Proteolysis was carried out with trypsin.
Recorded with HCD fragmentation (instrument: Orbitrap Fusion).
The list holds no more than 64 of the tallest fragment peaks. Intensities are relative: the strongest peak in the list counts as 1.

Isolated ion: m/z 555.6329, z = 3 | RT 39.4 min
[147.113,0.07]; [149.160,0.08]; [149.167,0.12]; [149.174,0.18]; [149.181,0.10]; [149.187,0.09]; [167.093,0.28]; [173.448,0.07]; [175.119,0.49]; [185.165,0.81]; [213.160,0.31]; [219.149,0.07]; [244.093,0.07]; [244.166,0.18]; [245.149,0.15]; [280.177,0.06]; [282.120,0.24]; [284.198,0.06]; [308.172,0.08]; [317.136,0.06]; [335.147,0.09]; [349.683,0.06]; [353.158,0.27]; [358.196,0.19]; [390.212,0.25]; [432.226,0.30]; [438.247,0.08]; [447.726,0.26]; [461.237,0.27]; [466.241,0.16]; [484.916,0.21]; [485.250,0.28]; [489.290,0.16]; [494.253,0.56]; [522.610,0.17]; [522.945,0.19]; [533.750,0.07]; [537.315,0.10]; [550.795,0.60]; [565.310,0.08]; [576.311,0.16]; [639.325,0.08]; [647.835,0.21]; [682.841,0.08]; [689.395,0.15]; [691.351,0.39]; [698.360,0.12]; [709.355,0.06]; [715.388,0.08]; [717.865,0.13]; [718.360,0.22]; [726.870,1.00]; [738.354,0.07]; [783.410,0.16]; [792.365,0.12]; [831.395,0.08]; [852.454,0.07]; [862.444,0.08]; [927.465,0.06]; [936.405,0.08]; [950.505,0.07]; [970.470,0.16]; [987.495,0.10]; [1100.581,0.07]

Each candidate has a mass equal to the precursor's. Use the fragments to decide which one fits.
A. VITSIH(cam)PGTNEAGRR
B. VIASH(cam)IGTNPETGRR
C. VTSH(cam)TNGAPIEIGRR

Option B, VIASH(cam)IGTNPETGRR. Matched b and y ions stand at 5 for A, 18 for B and 3 for C.

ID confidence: 90%
Fragment annotation: y1 175.12, a2 185.17, b2 213.16, y4++ 245.15, internal H(cam)I-CO 280.18, internal SH(cam) 282.12, b3 284.20, internal H(cam)I 308.17, internal ASH(cam)-H2O 335.15, y6-NH3++ 349.68, internal ASH(cam) 353.16, y6++ 358.20, y12+++ 461.24, internal IASH(cam) 466.24, y13+++ 484.92, y9-H2O++ 485.25, y4 489.29, y9++ 494.25, y14+++ 522.61, y14+++ iso1 522.95, a5 537.32, y10++ 550.80, b5 565.31, b12++ 639.33, y11++ 647.84, y12-NH3++ 682.84, y12++ 691.35, y6-NH3 698.36, y6 715.39, y13-H2O++ 717.87, y13-NH3++ 718.36, y13++ 726.87, y14++ 783.41, b9 950.51, y9-NH3 970.47, y9 987.50, y10 1100.58